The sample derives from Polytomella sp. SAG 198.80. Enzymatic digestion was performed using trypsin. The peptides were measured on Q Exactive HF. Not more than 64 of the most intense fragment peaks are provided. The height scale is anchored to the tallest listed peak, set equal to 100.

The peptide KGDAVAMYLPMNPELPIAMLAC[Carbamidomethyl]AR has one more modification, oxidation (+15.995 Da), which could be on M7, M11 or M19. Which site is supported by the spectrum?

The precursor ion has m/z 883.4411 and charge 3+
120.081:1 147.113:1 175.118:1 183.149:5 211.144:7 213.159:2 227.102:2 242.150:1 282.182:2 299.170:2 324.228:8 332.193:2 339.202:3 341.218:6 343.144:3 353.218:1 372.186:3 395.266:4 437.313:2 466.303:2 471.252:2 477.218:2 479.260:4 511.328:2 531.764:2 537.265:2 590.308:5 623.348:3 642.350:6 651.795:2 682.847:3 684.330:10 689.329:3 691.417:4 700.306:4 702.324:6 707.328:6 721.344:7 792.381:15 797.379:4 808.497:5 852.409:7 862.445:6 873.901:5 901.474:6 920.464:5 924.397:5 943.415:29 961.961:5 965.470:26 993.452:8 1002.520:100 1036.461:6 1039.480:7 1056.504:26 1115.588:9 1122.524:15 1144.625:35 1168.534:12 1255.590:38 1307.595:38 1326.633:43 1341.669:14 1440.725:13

With the modification on M7 there is a fit to b10 2+ at 531.764, b7 at 689.329 and b9 at 965.470; with it on M11 there is not. What is seen for b9 at 965.470, y9 at 1002.520 and b12 at 1307.595 fits M7 and does not fit M19. The site turns out to be M7: KGDAVAM[Oxidation]YLPMNPELPIAMLAC[Carbamidomethyl]AR.

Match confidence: 99%
Fragment annotation:
175.118	y1
477.218	y4
590.308	y5
721.344	y6
792.381	y7
1002.520	y9
1115.588	y10
1341.669	y12
372.186	b4
471.252	b5
689.329	b7
965.470	b9
531.764	b10 2+
1307.595	b12
901.474	b9-CH4SO
920.464	b17-NH3 2+
242.150	int(AVA)
282.182	int(PIA)
324.228	int(LPI)
343.144	int(PMN)